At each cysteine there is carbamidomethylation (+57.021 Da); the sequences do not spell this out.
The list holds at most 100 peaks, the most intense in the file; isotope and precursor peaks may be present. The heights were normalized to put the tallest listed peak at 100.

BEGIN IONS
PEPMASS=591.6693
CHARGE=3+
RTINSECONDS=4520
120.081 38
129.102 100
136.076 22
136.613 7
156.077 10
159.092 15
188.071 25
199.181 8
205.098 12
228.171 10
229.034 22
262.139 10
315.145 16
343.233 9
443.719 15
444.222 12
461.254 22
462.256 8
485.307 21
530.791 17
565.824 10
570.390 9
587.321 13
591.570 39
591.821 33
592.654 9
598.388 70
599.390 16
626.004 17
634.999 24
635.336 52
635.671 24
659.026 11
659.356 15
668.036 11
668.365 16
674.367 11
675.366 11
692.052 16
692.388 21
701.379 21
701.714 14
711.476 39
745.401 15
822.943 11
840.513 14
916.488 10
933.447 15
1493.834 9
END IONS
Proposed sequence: KLTAALLESTANVKQW - near certain, 99%
Modifications: none | Formula: C80H133N21O24 | Error: +1.6 ppm | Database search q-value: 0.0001 | Order not shown by the fragments: L2-T3, S9-T10, N12-V13, K14-Q15
Fragment ions:
159.092 W immonium
205.098 y(1)
315.145 y(2)-H2O
343.233 b(3)
461.254 y(3)
462.256 y(3) isotope
485.307 b(5)
598.388 b(6)
599.390 b(6) isotope
674.367 y(5)
711.476 b(7)
745.401 y(6)
822.943 y(15)++
840.513 b(8)

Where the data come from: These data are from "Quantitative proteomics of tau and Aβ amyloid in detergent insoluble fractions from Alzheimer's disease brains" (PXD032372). Derived from Homo sapiens. The sample: material: frontal cortex; clinical group: Alzheimer's disease. The proteins had been digested by Lys-N. Which instrument and fragmentation? Orbitrap Eclipse and HCD.